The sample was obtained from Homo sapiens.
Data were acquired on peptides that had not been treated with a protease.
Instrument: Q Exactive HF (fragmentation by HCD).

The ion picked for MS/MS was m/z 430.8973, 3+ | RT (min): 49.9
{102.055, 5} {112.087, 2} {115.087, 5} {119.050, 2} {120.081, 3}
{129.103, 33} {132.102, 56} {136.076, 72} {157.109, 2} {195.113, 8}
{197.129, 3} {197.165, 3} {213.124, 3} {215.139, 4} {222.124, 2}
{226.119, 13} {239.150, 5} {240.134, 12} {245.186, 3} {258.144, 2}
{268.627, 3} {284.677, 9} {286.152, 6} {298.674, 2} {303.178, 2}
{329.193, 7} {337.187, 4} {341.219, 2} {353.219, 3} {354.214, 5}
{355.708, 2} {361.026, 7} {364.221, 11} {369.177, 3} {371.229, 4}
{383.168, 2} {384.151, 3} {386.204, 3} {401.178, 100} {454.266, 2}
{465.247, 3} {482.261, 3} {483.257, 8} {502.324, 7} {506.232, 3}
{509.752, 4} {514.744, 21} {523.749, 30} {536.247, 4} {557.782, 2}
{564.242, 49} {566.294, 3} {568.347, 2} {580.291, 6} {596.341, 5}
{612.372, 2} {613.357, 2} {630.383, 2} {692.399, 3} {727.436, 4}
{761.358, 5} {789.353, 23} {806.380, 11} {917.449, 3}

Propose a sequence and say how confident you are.
REDYPQKEIL - secure, 99%

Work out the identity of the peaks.
  401.178 b3
  136.076 Imm-Y
  132.102 y1
  564.242 b4
  523.749 b8++
  789.353 b6
  514.744 b8-H2O++
  226.119 int(PQ)
  240.134 int(KE-H2O)
  364.221 y6++
  483.257 int(PQKE)
  502.324 y4
  286.152 b2
  580.291 b9++
  761.358 a6
  596.341 int(PQKEI)
  102.055 Imm-E
  354.214 int(PQK)
  371.229 int(KEI)
  727.436 y6
  536.247 a4
  386.204 int(QKE)
  917.449 b7
  384.151 b3-NH3
  245.186 y2
  353.219 int(KEI-H2O)
  612.372 y5-H2O
  258.144 int(KE)
  630.383 y5
  613.357 y5-NH3
  355.708 y6-NH3++
  112.087 Imm-R-NH3
  383.168 b3-H2O

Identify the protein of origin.
Beta-citrylglutamate synthase B (RIMKLB, Q9ULI2), residues 18 to 27.